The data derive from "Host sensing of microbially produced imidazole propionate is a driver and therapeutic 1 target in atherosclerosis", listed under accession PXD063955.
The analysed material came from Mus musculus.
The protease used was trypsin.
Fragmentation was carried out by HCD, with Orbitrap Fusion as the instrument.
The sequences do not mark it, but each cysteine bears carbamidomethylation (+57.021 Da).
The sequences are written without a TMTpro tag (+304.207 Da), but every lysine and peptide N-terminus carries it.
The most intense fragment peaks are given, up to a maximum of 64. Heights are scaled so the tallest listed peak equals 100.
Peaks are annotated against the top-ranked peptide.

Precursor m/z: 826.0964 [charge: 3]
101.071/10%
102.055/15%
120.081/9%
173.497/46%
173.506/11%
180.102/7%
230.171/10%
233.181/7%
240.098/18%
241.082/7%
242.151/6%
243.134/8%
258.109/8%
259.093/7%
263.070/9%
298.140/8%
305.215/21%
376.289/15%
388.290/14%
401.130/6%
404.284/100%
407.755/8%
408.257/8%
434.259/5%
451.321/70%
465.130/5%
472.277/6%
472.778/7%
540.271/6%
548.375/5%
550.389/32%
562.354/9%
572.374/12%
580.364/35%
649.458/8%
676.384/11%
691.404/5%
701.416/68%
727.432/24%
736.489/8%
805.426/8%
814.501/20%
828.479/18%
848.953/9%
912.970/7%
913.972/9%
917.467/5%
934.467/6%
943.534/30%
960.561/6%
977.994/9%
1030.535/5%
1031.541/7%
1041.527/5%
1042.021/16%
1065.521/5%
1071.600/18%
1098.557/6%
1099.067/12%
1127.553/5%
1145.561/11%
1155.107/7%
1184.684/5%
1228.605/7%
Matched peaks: 451.321 (y1 +K), 580.364 (y2 +E), 727.432 (y3 +F), 828.479 (y4 +T), 1030.535 (y6 +SD), 1145.561 (y7 +D), 404.284 (b1 +V), 572.374 (b3 +PA), 701.416 (b4 +E), 814.501 (b5 +L), 943.534 (b6 +E), 1071.600 (b7 +Q), 1184.684 (b8 +I), 562.354 (y2-H2O), 1127.553 (y7-H2O), 1228.605 (y8-CH4SO), 376.289 (a1), 240.098 (internal-EQ-H2O), 242.151 (internal-QI), 243.134 (internal-EL), 258.109 (internal-EQ), 263.070 (internal-M[Oxidation]D), 298.140 (internal-PAE), 465.130 (internal-M[Oxidation]DSD), 540.271 (internal-PAELE), 101.071 (immonium Q), 102.055 (immonium E), 120.081 (immonium F), 305.215 (cleaved tag), 1031.541 (y6+i)
Peptide call: VPAELEQIM[Oxidation]DSDTFEK [99%]
Calculated monoisotopic mass: 2475.2700 Da
Bonds covered: 13 of 15
Measured neutral mass: 2475.267 Da